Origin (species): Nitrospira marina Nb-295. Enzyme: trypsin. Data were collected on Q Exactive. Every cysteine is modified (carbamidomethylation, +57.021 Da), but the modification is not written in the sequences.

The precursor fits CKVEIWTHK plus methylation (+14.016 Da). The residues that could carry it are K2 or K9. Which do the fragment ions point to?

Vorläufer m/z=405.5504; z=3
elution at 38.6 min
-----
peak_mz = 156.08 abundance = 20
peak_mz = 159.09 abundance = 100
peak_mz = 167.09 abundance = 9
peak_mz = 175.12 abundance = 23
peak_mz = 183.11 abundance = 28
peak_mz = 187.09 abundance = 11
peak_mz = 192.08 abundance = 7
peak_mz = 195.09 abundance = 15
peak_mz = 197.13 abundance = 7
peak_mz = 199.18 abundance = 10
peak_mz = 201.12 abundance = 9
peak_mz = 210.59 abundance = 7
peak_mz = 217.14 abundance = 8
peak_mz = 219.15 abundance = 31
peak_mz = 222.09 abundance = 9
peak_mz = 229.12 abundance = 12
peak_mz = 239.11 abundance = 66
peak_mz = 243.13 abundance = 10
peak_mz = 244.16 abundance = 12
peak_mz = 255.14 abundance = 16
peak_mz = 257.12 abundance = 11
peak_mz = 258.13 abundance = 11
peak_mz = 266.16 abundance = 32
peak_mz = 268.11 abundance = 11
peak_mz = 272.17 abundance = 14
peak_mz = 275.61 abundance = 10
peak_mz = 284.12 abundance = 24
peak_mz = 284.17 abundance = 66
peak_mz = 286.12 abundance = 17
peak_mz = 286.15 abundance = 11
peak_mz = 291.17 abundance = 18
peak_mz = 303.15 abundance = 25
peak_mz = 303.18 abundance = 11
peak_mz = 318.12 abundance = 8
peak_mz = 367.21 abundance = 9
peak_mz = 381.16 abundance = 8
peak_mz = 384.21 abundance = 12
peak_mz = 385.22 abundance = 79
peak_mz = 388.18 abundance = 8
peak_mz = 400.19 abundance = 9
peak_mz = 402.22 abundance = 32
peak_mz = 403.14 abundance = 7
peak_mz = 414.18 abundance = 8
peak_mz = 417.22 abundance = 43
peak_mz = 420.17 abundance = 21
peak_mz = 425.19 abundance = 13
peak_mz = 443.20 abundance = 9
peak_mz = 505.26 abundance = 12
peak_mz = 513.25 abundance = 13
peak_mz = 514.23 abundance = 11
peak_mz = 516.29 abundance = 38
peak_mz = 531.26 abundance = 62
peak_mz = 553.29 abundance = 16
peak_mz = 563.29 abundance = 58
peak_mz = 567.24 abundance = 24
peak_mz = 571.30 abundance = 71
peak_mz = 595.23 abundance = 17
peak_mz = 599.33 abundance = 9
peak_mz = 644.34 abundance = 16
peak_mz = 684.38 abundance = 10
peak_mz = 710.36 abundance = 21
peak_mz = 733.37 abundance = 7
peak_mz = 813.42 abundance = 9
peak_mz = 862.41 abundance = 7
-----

Localization to K2 is in line with y2 at 284.17, y3 at 385.22 and y4 at 571.30; localization to K9 is not. The modification is placed on K2, which gives CK[Methyl]VEIWTHK.

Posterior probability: 90%
What each peak is: 159.09 = immonium W | 201.12 = VE-CO internal | 229.12 = VE internal | 239.11 = TH internal | 257.12 = b4-H2O^2 | 266.16 = y2-H2O | 284.17 = y2 | 286.12 = b2-NH3 | 286.15 = y4^2 | 303.15 = b2 | 367.21 = y3-H2O | 384.21 = b3-H2O | 385.22 = y3 | 402.22 = b3 | 425.19 = WTH internal | 513.25 = b4-H2O | 514.23 = b4-NH3 | 531.26 = b4 | 553.29 = y4-H2O | 571.30 = y4 | 644.34 = b5 | 684.38 = y5 | 813.42 = y6